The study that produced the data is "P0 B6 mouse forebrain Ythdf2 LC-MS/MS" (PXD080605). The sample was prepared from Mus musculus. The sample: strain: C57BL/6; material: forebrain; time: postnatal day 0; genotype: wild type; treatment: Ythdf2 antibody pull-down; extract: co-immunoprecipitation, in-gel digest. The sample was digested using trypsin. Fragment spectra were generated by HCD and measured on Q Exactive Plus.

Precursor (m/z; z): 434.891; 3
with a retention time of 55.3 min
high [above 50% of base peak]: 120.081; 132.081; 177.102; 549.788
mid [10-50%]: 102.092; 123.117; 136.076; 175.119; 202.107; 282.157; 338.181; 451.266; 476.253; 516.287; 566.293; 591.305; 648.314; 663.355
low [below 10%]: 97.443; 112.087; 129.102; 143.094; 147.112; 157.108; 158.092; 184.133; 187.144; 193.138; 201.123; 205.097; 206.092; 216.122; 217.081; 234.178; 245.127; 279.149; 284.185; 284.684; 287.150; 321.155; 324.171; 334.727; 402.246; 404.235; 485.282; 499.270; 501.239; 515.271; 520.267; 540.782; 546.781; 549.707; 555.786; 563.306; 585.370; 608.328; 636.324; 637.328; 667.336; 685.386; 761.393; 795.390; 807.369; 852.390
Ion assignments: a1 (177.102), immonium F (120.081), y9^2+ (549.788), y1 (175.119), y3 (451.266), y2 (338.181), immonium Y (136.076), y4 (566.293), y8^2+ (476.253), y2-17 (321.155), y9-18^2+ (540.782), y1-17 (158.092), a5 (608.328), y5 (667.336), a2 (324.171), immonium R-17 (112.087), int. TD (217.081), b1 (205.097), b5 (636.324), y1-18 (157.108)
Candidate sequences:
  (+57.02)-FFRGATDLYR	probable
Molecular formula: C60H87N17O16
Monoisotopic mass: 1301.6517 Da
Share of listed intensity explained: 56%
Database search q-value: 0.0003
Organism: Mus musculus
Observed mass: 1301.651 Da